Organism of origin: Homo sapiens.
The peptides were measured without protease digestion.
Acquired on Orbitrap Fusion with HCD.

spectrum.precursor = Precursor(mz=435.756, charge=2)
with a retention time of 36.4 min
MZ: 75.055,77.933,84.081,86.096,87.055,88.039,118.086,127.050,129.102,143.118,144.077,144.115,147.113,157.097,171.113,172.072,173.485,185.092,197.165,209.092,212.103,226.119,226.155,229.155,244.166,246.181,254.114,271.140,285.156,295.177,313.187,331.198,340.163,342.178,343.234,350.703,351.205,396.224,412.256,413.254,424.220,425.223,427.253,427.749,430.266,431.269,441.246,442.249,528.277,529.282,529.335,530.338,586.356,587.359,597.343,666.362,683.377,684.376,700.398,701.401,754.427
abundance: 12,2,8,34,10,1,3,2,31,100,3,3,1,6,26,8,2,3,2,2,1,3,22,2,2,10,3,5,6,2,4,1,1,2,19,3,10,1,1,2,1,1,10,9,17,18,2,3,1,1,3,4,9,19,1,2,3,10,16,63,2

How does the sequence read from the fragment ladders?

The precursor has m/z 435.756 and charge 2+, which gives a neutral mass of 869.497 Da.

Here is the y series, read from the C-terminus and starting from water plus a proton (19.018):
y1 118.086: +99.068 = V
y2 246.181: +128.095 = K
y3 343.234: +97.053 = P
y4 430.266: +87.032 = S
y5 529.335: +99.069 = V
y6 586.356: +57.021 = G
y7 700.398: +114.042 = N
Last y ion to MH+: 170.11 = a gap consistent with A + V, or G + L/I

We read the b series from the N-terminus, starting from a proton (1.007):
b2 171.113: +170.106 = a gap consistent with A + V, or G + L/I
b3 285.156: +114.043 = N
b4 342.178: +57.022 = G
b5 441.246: +99.068 = V
b6 528.277: +87.031 = S
The gap from the last b ion to the whole peptide (MH+, less water) is 324.22, which corresponds to a gap of unknown composition

Sequence with mass gaps: [gap 170.106]NGVSPKV.

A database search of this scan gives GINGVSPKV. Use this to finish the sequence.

170.106: GI, 170.106 by calculation
Its calculated mass is 869.497 Da, and the precursor gives 869.497.

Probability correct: 99%
Marked peaks:
- 84.081: K-NH3 immonium
- 86.096: L/I immonium
- 87.055: N immonium
- 118.086: y1
- 129.102: GV-CO internal
- 143.118: a2
- 144.077: NG-CO internal
- 157.097: GV internal
- 171.113: b2
- 172.072: NG internal
- 185.092: SP internal
- 226.155: PK internal
- 229.155: y2-NH3
- 246.181: y2
- 271.140: NGV internal
- 285.156: b3
- 295.177: SPK-H2O internal
- 313.187: SPK internal
- 342.178: b4
- 343.234: y3
- 350.703: y7++
- 412.256: y4-H2O
- 413.254: a5
- 424.220: b5-NH3
- 430.266: y4
- 441.246: b5
- 528.277: b6
- 529.335: y5
- 586.356: y6
- 683.377: y7-NH3
- 700.398: y7